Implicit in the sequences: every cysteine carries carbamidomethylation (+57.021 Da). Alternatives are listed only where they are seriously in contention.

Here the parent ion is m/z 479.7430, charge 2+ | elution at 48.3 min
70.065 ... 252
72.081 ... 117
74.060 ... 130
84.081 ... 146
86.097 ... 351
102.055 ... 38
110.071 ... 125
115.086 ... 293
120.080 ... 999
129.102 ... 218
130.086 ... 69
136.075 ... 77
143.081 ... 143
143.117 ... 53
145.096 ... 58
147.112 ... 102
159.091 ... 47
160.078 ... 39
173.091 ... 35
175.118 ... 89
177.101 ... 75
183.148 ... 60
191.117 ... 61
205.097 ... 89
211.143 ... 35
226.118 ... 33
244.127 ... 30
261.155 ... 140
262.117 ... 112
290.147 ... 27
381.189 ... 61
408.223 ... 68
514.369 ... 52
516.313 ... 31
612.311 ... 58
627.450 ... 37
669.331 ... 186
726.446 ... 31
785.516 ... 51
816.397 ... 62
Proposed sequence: AAFGGFFNK
ID confidence: almost certain
Calculated mass: 957.4709 Da
Mass error: +0.6 ppm
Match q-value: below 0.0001
Taxon: Phaeodactylum tricornutum
Precursor neutral mass: 957.471 Da
Order not fixed by the main ion series: G5-F6
Peak identities:
K-NH3 immonium	84.081
a2	115.086
F immonium	120.080
y1-H2O	129.102
y1-NH3	130.086
b2	143.081
y1	147.112
int(FG-CO)	177.101
int(FG)	205.097
y2-NH3	244.127
y2	261.155
int(FN)	262.117
b3	290.147
y3	408.223
y5	612.311
y6	669.331
y7	816.397

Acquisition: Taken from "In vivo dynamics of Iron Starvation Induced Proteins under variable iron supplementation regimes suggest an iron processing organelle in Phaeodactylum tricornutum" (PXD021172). Sample origin: Phaeodactylum tricornutum. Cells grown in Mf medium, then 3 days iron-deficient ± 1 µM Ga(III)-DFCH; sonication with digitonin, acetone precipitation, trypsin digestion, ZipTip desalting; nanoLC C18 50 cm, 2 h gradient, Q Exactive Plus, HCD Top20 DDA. Sample conditions: material: cells. The protease here was trypsin. These spectra were measured on Q Exactive Plus.